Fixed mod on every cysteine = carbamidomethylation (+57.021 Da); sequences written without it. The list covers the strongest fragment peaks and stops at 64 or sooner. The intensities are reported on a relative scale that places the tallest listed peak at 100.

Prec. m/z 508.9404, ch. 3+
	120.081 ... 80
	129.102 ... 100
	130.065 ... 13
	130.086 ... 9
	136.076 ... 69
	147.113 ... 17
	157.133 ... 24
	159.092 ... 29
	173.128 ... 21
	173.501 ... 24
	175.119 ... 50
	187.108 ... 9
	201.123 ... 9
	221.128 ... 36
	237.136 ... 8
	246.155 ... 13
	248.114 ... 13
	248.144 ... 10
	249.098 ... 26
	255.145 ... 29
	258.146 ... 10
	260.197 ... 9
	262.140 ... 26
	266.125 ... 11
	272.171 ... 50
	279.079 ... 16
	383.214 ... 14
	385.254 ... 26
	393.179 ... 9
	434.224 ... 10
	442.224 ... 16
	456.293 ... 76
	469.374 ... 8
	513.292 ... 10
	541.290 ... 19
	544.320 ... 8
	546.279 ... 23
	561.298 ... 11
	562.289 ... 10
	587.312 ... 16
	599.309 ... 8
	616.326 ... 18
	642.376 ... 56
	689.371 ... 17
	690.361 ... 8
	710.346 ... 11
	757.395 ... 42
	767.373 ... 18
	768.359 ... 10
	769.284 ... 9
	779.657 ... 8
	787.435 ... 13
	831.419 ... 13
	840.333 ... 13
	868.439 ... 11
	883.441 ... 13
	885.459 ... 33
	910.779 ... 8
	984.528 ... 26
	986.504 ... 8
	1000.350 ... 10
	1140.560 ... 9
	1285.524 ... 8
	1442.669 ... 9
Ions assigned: imm. F (120.081); imm. W (159.092); y1 (175.119); int HV (237.136); y2-NH3 (255.145); b4-H2O++ (262.140); int QH (266.125); y2 (272.171); y3 (385.254); y7-H2O++ (434.224); b7++ (442.224); y4 (456.293); a4 (513.292); b4 (541.290); y9++ (561.298); y10-H2O++ (616.326); y5 (642.376); y11++ (689.371); y6 (757.395); y7-NH3 (868.439); b7 (883.441); y7 (885.459); y8 (984.528); b9 (1140.560)
Likeliest peptide: FKQHVQDWAIPR (confidence 99%)
Chemical formula: C71H105N21O17; Calculated mass: 1523.7997 Da; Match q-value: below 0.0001; Order not fixed by the main ion series: K2-Q3

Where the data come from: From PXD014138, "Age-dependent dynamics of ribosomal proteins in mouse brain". The sample was prepared from Mus musculus. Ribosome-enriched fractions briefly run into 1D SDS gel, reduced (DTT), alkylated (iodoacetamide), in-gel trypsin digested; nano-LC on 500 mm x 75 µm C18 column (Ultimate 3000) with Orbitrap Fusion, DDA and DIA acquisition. Protein digestion was performed with trypsin. Acquisition instrument: Orbitrap Fusion.